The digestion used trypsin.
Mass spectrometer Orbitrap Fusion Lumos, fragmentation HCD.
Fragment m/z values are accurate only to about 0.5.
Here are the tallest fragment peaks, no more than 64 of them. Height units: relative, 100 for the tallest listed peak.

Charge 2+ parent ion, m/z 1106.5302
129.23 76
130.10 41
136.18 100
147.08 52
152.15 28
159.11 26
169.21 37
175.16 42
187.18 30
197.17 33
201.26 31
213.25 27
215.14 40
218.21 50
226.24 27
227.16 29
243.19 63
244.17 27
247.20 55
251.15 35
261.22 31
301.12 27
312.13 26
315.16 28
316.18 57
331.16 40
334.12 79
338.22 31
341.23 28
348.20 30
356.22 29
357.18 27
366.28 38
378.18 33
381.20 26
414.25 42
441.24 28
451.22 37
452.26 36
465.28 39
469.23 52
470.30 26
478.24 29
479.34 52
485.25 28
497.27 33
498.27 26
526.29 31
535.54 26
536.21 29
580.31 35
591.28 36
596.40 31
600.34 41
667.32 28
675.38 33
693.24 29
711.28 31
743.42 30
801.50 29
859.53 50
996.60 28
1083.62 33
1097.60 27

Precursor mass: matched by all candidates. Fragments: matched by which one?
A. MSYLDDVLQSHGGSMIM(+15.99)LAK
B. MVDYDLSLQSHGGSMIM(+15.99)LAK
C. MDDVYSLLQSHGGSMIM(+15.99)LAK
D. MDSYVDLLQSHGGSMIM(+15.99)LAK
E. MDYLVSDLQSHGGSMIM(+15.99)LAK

Select D (MDSYVDLLQSHGGSMIM(+15.99)LAK).

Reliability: good
Also possible: MDSYVDLLQSHGGSM(+15.99)IMLAK (speculative)
Fragment annotation for the first candidate: 136.18: imm. Y | 147.08: y1 | 218.21: y2 | 247.20: b2 | 316.18: b3-H2O | 331.16: y3 | 334.12: b3 | 478.24: y4 | 497.27: b4 | 591.28: y5 | 596.40: b5 | 693.24: b6-H2O | 711.28: b6 | 1097.60: precursor-H2O++